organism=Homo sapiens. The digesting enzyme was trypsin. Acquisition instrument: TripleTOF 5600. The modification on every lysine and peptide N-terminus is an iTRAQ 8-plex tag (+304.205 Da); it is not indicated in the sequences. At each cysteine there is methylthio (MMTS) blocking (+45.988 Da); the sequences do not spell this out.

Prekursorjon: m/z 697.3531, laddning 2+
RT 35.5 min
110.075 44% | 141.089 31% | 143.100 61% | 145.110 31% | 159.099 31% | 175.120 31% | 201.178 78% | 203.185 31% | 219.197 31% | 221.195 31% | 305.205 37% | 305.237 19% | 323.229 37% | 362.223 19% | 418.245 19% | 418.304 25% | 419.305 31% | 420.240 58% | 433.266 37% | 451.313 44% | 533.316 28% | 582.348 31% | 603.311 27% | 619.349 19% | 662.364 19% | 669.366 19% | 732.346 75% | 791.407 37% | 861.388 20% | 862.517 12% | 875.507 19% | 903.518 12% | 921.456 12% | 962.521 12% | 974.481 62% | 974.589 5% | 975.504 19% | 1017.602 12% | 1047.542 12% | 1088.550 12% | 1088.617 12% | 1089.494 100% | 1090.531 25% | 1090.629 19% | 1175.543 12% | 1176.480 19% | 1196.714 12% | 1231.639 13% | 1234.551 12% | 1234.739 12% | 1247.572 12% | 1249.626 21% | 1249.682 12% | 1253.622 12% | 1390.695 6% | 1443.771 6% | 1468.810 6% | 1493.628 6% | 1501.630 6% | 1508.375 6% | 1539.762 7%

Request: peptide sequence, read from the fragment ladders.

Precursor (2+) at m/z 697.3531: neutral mass 1392.692 Da.

Series: y; read from: C-terminus; start: water plus a proton (19.018):
y1 175.120: +156.102 = R
y 603.311: +428.191 = a gap, left open
y 732.346: +129.035 = E
y 861.388: +129.042 = E
y 974.481: +113.093 = L/I
Going from the last y ion to the whole peptide (MH+): 419.22 = D with the terminal +304.21

b series, read from the N-terminus, beginning at a proton (1.007):
b1 420.240: +419.233 = D with the terminal +304.21
b2 533.316: +113.076 = L/I
b3 662.364: +129.048 = E
b4 791.407: +129.043 = E

What the steps support is DLEE(428.191 Da)R; they leave the rest open. L is written for L/I.

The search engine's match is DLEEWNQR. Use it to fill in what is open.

428.191 = WNQ (calculated 428.181)
The whole peptide comes to 1392.694 Da, against 1392.692 measured.

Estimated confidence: 0.98
Interpreted peaks: 175.120 (y1); 420.240 (b1); 533.316 (b2); 603.311 (y4); 662.364 (b3); 732.346 (y5); 791.407 (b4); 861.388 (y6); 974.481 (y7)